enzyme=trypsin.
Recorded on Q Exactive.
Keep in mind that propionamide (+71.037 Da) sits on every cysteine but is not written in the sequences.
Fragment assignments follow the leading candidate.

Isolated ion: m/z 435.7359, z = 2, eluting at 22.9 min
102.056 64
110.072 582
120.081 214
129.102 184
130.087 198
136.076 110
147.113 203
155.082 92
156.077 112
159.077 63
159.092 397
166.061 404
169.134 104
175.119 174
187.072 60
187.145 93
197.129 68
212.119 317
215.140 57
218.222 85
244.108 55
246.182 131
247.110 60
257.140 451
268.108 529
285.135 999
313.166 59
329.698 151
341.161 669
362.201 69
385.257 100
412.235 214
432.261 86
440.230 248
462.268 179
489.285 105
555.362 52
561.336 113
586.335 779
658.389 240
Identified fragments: 110.072: imm(H), 120.081: imm(F), 129.102: y1-H2O, 130.087: y1-NH3, 147.113: y1, 155.082: int(PG), 159.092: imm(W), 244.108: int(GW), 246.182: y2, 257.140: a2, 285.135: b2, 341.161: int(PGW), 362.201: y6²⁺, 432.261: y3, 440.230: int(PGWV), 489.285: y4, 586.335: y5
Best hit: FHPGWVK
Match probability: 0.99
Modifications: none | Calculated monoisotopic mass: 869.4548 Da | Share of listed intensity explained: 62% | Cleavages seen: 6 of 6 | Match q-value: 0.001 | Measured neutral mass: 869.457 Da | Order not fixed by the main ion series: none